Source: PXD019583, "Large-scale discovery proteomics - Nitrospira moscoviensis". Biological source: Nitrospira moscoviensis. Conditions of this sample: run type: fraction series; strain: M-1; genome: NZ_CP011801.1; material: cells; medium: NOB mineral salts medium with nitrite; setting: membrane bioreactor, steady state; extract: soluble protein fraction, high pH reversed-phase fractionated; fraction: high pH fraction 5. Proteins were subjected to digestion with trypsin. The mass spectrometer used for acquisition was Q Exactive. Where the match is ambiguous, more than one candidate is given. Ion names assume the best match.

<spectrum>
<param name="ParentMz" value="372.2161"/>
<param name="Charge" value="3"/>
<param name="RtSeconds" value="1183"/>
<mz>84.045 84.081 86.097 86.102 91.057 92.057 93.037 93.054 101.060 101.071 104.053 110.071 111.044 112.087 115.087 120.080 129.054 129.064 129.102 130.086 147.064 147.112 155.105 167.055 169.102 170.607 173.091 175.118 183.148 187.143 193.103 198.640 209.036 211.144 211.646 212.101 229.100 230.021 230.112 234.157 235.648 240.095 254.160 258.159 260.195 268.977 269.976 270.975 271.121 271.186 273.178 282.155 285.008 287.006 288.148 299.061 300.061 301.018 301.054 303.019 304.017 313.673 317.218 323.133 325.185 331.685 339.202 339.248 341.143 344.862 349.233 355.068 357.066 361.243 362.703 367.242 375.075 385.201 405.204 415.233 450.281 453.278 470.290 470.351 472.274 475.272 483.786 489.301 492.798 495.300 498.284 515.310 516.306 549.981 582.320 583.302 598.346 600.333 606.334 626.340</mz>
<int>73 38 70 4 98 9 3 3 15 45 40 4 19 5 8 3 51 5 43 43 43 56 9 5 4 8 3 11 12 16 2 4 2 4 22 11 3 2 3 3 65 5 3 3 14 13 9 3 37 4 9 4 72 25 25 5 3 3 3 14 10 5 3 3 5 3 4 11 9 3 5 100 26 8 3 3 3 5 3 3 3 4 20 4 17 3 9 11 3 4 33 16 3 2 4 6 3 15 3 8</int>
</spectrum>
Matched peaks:
y1 +K: 147.112
y2 +I: 260.195
y3 +T: 361.243
y4 +Q: 489.301
b2 +MR: 288.148
b3 +P: 385.201
b3 2+: 193.103
b4 +L: 498.284
b5 +Q: 626.340
b5 2+: 313.673
y1-H2O: 129.102
y1-NH3: 130.086
y4-NH3: 472.274
y5-NH3: 600.333
y8-NH3 2+: 483.786
b2-NH3: 271.121
a4: 470.290
a5: 598.346
internal PLQ: 339.202
internal RPL: 367.242
internal RPLQ: 495.300
Imm-Q-NH3: 84.045
Imm-K-NH3: 84.081
Imm-L/I: 86.097
Imm-Q: 101.071
Imm-M: 104.053
Imm-R-NH3: 112.087
Best hit: MRPLQQTIK, probability 99%
Formula: C48H87N15O13S | Calculated monoisotopic mass: 1113.6328 Da | Error: -5.7 ppm | Share of listed intensity explained: 42% | Source protein: HicB-like antitoxin of toxin-antitoxin system domain-containing protein (NITMOv2_4787, A0A0K2GJM5)